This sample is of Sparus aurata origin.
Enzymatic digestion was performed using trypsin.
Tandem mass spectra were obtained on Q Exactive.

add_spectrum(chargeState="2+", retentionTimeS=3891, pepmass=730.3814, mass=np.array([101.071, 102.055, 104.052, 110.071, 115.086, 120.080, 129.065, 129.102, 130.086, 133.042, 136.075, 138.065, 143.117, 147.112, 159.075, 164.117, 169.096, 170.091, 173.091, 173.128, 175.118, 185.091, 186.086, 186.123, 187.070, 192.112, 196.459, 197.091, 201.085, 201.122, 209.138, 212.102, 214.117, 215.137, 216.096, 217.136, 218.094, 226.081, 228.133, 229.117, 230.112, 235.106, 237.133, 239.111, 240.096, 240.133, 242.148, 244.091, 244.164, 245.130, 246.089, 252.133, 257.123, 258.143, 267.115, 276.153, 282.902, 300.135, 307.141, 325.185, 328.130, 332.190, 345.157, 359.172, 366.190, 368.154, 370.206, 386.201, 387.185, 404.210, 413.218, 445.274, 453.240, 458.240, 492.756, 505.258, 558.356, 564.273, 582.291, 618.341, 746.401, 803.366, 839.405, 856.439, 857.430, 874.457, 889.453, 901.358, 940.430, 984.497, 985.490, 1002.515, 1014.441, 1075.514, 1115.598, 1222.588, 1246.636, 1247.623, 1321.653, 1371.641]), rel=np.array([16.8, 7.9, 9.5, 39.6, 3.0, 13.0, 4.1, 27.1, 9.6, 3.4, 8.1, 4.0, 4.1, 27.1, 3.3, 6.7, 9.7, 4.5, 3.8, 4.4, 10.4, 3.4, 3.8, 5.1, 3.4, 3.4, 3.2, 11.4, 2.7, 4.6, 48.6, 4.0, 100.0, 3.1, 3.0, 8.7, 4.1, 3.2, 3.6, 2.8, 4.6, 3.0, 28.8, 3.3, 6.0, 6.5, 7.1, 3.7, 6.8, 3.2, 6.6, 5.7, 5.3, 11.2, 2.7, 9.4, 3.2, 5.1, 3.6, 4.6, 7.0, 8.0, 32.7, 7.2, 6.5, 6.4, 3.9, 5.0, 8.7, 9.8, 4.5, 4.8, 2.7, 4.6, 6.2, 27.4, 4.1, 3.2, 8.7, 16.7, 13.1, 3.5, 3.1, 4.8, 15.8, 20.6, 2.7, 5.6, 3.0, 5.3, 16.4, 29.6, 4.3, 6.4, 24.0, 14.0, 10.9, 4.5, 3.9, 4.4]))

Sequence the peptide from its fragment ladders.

The precursor is at m/z 730.3814, its charge is 2+, and its neutral mass is 1458.748 Da.

y fragments, read from the C-terminus, starting with one water and one proton (19.018):
y1 147.112: +128.094 = K
y2 276.153: +129.041 = E
y3 404.210: +128.057 = Q
y4 505.258: +101.048 = T
y5 618.341: +113.083 = L/I
y6 746.401: +128.060 = Q
y7 874.457: +128.056 = Q
y8 1002.515: +128.058 = Q
y9 1115.598: +113.083 = L/I
y10 1246.636: +131.038 = M
From: last y ion; to: whole peptide (MH+); difference: 213.12 = a gap (could be G + R, or N + V, in either order)

In the b series, reading runs from the N-terminus and begins at a proton (1.007):
b2 214.117: +213.110 = a gap (could be G + R, or N + V, in either order)
b3 345.157: +131.040 = M
b4 458.240: +113.083 = L/I

What the steps support is (213.110 Da)MLQQQLTQEK; they leave the rest open. I and L are not distinguished.

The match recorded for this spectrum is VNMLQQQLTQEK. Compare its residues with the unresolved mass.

213.110: VN, 213.111 by calculation
Its calculated mass is 1458.750 Da, and the precursor gives 1458.748.

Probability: 99%
Assigned peaks: immonium Q 101.071, immonium E 102.055, immonium M 104.052, y1-H2O 129.102, y1-NH3 130.086, y1 147.112, a2 186.123, b2-NH3 197.091, int TQ-H2O 212.102, b2 214.117, int LT 215.137, int ML-CO 217.136, int NM-CO 218.094, int TQ 230.112, int LQ 242.148, int ML 245.130, int NM 246.089, int QQ 257.123, y2-H2O 258.143, y2 276.153, b3-NH3 328.130, b3 345.157, int NML 359.172, int LQQ 370.206, y3-H2O 386.201, y3-NH3 387.185, y3 404.210, b4 458.240, y8-H2O^2 492.756, y4 505.258, y5 618.341, y6 746.401, y7-H2O 856.439, y7-NH3 857.430, y7 874.457, y8-H2O 984.497, y8-NH3 985.490, y8 1002.515, y9 1115.598, y10 1246.636